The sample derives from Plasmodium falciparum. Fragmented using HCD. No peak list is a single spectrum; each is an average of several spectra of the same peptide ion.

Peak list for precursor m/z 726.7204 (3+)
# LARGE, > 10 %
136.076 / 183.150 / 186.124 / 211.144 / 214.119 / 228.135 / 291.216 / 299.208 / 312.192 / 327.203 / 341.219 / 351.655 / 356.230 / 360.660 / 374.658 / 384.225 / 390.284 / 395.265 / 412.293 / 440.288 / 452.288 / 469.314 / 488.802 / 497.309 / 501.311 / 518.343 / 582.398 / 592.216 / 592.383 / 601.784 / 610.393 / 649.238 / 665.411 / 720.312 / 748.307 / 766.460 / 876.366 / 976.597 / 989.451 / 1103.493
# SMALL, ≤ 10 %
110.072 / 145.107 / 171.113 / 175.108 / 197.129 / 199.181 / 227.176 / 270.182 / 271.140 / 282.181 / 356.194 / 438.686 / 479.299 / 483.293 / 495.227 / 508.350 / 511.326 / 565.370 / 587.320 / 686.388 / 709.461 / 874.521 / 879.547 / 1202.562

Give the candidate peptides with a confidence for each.
1. (itraq4)-GDC(cam)DGVQINVPITFQVK(itraq4) [99%]

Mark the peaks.
145.107,intact tag
183.150,int(PI-28)
186.124,int(NV-28)
197.129,int(VP)
211.144,int(PI)
214.119,int(NV)
228.135,int(VQ)
291.216,y1
312.192,int(PIT)
327.203,int(INV)
341.219,int(VQI)
356.194,int(QIN)
390.284,y2
488.802,y7^2
501.311,y3-17
518.343,y3
587.320,int(PITFQ)
592.216,b4
649.238,b5
665.411,y4
686.388,int(PITFQV)
720.312,a6
748.307,b6
766.460,y5
876.366,b7
879.547,y6
976.597,y7
989.451,b8
1103.493,b9
1202.562,b10

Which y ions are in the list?
y1, y2, y3, y4, y5, y6 and y7.